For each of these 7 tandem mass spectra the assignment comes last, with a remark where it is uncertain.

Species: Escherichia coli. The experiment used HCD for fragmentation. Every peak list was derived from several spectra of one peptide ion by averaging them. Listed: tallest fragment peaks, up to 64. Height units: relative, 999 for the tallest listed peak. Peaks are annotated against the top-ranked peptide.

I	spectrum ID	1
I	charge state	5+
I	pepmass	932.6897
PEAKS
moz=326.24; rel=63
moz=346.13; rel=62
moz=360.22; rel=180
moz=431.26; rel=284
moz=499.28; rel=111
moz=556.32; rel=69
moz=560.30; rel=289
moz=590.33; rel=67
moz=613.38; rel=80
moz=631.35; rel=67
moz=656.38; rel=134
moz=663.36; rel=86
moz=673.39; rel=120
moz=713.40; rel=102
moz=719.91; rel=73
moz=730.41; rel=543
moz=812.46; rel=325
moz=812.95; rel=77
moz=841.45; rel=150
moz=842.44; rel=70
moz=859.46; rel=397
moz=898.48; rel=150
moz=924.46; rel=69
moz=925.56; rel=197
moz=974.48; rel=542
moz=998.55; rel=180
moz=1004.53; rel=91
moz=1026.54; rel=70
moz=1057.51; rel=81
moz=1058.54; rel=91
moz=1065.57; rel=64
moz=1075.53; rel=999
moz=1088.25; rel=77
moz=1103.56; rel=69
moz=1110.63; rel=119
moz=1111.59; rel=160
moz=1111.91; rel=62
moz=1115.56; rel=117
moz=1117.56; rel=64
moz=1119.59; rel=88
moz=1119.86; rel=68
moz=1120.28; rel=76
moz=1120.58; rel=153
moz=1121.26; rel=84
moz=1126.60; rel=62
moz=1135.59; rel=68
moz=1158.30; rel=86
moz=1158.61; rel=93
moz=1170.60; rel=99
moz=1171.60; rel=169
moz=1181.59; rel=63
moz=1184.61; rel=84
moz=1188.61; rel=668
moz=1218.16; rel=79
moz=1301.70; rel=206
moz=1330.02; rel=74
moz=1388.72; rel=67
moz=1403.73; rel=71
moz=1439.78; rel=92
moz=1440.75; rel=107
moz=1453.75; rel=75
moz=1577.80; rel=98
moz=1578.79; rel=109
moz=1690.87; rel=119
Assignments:
346.13,int(TDE)
360.22,y(3)
431.26,y(4)
499.28,b(10)^2+
560.30,y(5)
590.33,b(12)-H2O^2+
613.38,int(PFVGVL)
656.38,int(PSKPFV)
663.36,b(14)^2+
673.39,y(6)
719.91,b(15)^2+
730.41,y(7)
841.45,b(8)
842.44,b(8) M+1
859.46,y(8)
898.48,b(9)
974.48,y(9)
1057.51,y(10)-H2O
1075.53,y(10)
1110.63,b(11)
1170.60,y(11)-H2O
1188.61,y(11)
1301.70,y(12)
1578.79,y(14)
Candidates:
* GQPSKPFVGVLSAGINAASPN(deam)KELAKEFLENYLLTDEGLEAVNK	weak, 55%
* GQPSKPFVGVLSAGIN(deam)AASPNKELAKEFLENYLLTDEGLEAVNK	very weak, 25%
* GQPSKPFVGVLSAGINAASPNKELAKEFLEN(deam)YLLTDEGLEAVNK	very weak, 10%

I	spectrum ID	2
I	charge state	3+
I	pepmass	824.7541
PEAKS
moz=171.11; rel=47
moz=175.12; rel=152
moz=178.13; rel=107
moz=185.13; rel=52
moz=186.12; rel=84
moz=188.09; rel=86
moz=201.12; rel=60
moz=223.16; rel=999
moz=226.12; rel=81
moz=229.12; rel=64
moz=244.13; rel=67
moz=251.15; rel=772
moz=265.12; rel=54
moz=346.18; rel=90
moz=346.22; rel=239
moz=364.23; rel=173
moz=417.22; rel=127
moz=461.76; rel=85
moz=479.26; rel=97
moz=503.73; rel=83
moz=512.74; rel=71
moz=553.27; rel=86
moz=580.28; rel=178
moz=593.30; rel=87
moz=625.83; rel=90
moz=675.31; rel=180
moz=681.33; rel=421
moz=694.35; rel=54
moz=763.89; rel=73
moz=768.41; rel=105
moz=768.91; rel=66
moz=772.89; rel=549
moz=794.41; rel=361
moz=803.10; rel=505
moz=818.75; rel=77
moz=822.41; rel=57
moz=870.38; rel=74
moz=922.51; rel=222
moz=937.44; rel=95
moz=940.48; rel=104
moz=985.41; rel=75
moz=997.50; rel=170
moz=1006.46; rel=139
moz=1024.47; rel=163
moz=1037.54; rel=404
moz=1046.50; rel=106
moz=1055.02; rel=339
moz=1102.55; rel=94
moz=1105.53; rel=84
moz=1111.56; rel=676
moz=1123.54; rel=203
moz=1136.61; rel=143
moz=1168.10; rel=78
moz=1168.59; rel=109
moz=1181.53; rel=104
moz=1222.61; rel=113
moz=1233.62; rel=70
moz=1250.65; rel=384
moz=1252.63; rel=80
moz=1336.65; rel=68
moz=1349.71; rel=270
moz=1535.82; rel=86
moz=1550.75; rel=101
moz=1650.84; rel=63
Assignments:
175.12,y(1)
201.12,int(IN(deam)-CO)
223.16,a(2)
229.12,int(IN(deam))
244.13,int(DK)
251.15,b(2)
265.12,int(TY)
346.18,y(3)
346.22,b(3)-H2O
364.23,b(3)
417.22,y(4)
461.76,y(8)^2+
479.26,b(4)
503.73,b(9)-H2O^2+
512.74,b(9)^2+
553.27,b(10)-H2O^2+
580.28,y(5)
593.30,b(5)
625.83,y(11)^2+
681.33,y(6)
694.35,b(6)
768.41,y(14)^2+
768.91,y(14)^2+ M+1
794.41,y(7)
818.75,precursor-H2O^3+
822.41,b(7)
922.51,y(8)
937.44,b(8)
940.48,y(17)^2+
997.50,y(18)^2+
1006.46,b(9)-H2O
1024.47,b(9)
1037.54,y(9)
1046.50,y(19)-NH3^2+
1055.02,y(19)^2+
1102.55,y(20)-H2O^2+
1105.53,b(10)-H2O
1111.56,y(20)^2+
1123.54,b(10)
1136.61,y(10)
1168.10,y(21)^2+
1168.59,y(21)^2+ M+1
1222.61,b(11)
1233.62,y(11)-NH3
1250.65,y(11)
1336.65,b(12)
1349.71,y(12)
1535.82,y(14)
1550.75,b(14)
1650.84,y(15)
Candidates:
* HIIN(deam)NTQDSVVNVDKLTYAGNR	strong, 95%
PTMs: deamidation on N4
Order taken from the database: G20-N21

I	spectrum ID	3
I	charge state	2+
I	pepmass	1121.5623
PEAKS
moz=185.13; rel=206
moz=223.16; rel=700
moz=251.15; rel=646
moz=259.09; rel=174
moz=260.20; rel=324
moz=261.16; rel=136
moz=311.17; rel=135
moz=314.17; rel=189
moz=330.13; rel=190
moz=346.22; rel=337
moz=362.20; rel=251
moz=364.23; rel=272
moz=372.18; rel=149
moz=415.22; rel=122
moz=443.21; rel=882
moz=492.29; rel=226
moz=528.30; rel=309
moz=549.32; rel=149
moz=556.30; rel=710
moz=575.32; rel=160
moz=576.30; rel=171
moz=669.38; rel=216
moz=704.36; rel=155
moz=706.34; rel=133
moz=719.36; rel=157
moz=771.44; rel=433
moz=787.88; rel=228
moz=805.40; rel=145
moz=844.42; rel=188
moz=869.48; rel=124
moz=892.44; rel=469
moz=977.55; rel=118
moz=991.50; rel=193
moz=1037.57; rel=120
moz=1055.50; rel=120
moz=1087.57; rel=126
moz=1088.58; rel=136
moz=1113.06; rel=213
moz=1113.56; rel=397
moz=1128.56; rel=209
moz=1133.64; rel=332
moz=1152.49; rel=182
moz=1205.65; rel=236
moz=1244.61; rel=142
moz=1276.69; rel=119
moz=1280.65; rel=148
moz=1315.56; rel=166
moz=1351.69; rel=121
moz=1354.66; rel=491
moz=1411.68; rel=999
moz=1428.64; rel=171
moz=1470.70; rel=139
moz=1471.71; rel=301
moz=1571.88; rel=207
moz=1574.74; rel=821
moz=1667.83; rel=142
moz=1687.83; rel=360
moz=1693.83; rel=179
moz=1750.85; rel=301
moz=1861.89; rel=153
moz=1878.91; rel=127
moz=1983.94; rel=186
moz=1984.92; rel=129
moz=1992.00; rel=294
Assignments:
223.16,a(2)
251.15,b(2)
261.16,y(2)
314.17,int(VN(deam)V)
346.22,b(3)-H2O
362.20,y(3)
364.23,b(3)
415.22,int(VN(deam)VT)
492.29,b(4)
549.32,b(5)
576.30,y(5)
991.50,b(19)^2+
1055.50,b(9)
1088.58,y(11)
1113.06,precursor-NH3^2+
1113.56,precursor-NH3^2+ M+1
1470.70,b(14)
1693.83,y(16)
1750.85,y(17)
1861.89,y(18)-NH3
1878.91,y(18)
1992.00,y(19)
Candidates:
* HIIQGPMYDVSGTAPVN(deam)VTNK	very strong, 98%
PTMs: deamidation on N17
Order taken from the database: H1-I2, P6-D9, S11-A14, P15-V16, N17-V18, N20-K21

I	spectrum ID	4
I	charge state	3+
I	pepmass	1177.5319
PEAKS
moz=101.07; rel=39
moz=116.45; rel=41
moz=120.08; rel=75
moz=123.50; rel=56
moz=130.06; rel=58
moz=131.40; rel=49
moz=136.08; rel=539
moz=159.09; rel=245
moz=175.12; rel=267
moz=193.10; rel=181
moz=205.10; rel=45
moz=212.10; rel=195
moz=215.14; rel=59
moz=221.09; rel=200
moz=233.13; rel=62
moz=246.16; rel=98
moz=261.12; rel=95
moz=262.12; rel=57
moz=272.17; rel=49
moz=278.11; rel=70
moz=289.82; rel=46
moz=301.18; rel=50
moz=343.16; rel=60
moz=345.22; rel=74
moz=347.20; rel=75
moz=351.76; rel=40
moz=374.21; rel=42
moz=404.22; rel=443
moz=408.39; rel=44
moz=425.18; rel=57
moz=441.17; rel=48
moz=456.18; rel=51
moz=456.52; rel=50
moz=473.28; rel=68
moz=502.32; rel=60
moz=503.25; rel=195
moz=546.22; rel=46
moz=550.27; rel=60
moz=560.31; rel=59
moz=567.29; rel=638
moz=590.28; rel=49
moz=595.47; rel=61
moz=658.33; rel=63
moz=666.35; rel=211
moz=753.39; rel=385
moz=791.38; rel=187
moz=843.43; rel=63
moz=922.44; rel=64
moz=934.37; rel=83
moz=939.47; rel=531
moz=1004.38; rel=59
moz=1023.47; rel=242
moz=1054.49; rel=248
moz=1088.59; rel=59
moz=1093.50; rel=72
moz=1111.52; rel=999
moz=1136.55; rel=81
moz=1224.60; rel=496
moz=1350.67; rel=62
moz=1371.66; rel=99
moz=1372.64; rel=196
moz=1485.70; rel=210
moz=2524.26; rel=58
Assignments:
120.08,immonium F
136.08,immonium Y
159.09,immonium W
175.12,y(1)
193.10,a(2)
212.10,int(PN)
221.09,b(2)
233.13,int(PY-CO)
246.16,y(2)
261.12,int(PY)
262.12,int(NF)
278.11,int(YN)
347.20,y(3)
374.21,int(PYL)
404.22,y(4)
425.18,int(YNF)
503.25,int(PYLE)
550.27,y(5)-NH3
567.29,y(5)
666.35,y(6)
753.39,y(7)
922.44,y(8)-NH3
939.47,y(8)
1004.38,b(9)-H2O
1054.49,y(9)
1093.50,y(10)-H2O
1111.52,y(10)
1224.60,y(11)
1371.66,y(12)
1485.70,y(13)
Candidates:
* GYN(deam)PNDSWSPYLELSASYNFLGDWSVYGTAR	weak, 45%
* GYNPN(deam)DSWSPYLELSASYNFLGDWSVYGTAR	very weak, 35%
* GYNPNDSWSPYLELSASYN(deam)FLGDWSVYGTAR	very weak, 10%

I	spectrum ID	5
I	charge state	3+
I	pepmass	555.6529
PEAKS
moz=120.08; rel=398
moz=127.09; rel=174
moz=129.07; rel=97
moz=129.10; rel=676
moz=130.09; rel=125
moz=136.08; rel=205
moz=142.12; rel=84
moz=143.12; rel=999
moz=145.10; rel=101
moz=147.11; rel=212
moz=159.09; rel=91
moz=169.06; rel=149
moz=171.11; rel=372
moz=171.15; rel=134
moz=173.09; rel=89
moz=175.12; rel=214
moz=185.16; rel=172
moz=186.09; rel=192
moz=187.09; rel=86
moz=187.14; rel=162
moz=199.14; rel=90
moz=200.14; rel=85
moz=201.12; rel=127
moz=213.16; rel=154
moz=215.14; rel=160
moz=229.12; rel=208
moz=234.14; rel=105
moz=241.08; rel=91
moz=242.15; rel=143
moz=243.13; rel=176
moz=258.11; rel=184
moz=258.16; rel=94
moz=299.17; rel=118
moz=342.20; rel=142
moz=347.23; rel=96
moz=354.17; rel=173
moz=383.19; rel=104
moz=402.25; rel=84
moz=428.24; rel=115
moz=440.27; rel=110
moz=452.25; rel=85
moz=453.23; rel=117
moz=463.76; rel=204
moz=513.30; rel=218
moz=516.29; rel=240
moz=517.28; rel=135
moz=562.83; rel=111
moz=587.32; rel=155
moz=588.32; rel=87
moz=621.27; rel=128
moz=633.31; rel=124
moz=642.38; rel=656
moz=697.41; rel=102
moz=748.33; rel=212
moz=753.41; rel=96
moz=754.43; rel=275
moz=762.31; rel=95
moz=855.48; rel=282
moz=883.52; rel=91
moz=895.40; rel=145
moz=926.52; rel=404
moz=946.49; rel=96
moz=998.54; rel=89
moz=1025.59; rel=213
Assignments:
129.10,y(1)-H2O
130.09,y(1)-NH3
143.12,a(2)
147.11,y(1)
171.11,b(2)
299.17,b(3)
342.20,int(ELV)
428.24,y(8)^2+
440.27,y(3)
463.76,y(9)^2+
513.30,y(10)^2+
562.83,y(11)^2+
697.41,y(6)
754.43,y(7)
855.48,y(8)
926.52,y(9)
Candidates:
* GLQELVVATGGSLHRK	very strong, 99%
PTMs: none
Order taken from the database: G1-L2, E4-L5, G11-L13, H14-R15

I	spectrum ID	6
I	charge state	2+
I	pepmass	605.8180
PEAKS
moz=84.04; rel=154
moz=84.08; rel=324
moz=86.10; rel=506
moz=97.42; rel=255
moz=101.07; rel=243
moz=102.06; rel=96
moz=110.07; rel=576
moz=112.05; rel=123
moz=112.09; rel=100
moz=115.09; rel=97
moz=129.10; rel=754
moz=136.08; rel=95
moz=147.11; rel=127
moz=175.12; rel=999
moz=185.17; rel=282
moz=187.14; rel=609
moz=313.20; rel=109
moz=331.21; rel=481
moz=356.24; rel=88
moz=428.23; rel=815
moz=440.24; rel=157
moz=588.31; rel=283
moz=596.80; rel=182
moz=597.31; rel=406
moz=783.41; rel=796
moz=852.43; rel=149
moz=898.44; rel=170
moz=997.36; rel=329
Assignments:
84.04,immonium E-H2O
86.10,immonium L/I
101.07,immonium Q
102.06,immonium E
110.07,immonium H
112.09,immonium R-NH3
129.10,a(2)
175.12,y(1)
313.20,b(3)
428.23,b(4)
440.24,y(3)
597.31,precursor-NH3^2+
783.41,y(6)
898.44,y(7)
Candidates:
* GVRDLTEHQR	strong, 90%
PTMs: none
Order taken from the database: G1-R3, L5-E7, H8-Q9

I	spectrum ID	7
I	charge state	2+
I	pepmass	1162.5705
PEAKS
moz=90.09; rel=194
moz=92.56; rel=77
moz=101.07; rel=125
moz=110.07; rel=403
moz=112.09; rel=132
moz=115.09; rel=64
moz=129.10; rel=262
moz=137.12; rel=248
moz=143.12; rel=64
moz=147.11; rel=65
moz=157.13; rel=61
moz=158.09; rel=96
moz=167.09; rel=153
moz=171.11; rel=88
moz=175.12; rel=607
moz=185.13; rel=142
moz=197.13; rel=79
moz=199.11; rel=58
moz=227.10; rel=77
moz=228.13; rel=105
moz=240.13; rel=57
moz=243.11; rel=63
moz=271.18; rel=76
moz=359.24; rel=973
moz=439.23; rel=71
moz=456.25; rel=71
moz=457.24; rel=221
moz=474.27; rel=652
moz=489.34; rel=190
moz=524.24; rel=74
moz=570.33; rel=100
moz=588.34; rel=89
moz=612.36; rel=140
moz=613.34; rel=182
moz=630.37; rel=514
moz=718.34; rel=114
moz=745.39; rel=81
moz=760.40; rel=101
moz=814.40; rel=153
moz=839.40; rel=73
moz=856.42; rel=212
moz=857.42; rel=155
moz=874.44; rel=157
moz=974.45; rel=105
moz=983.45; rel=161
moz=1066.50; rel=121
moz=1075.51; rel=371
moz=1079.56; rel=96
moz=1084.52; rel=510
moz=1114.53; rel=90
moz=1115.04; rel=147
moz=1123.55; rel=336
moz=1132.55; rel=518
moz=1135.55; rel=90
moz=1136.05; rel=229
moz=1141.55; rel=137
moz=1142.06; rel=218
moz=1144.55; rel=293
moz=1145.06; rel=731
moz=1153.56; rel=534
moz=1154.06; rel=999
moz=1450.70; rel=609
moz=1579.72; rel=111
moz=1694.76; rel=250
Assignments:
112.09,immonium R-NH3
143.12,a(2)
157.13,int(AL-CO)
158.09,y(1)-NH3
171.11,b(2)
175.12,y(1)
185.13,int(AL)
199.11,int(PE-CO)
227.10,int(PE)
228.13,b(3)
243.11,int(GAN)
271.18,y(2)-NH3
359.24,y(3)
456.25,y(4)-H2O
457.24,y(4)-NH3
474.27,y(4)
524.24,b(7)-NH3
612.36,y(5)-H2O
613.34,y(5)-NH3
630.37,y(5)
745.39,y(6)
856.42,y(7)-H2O
857.42,y(7)-NH3
874.44,y(7)
974.45,b(20)-H2O^2+
983.45,b(20)^2+
1066.50,b(22)-H2O^2+
1075.51,b(22)^2+
1079.56,b(12)
1153.56,precursor-H2O^2+
1154.06,precursor-NH3^2+
1450.70,b(16)
1694.76,b(18)
Candidates:
* GLGAGANPEVGRNAADEDRDALR	strong, 90%
PTMs: none
Order taken from the database: G1-L2, A4-R12, N13-D16, A21-L22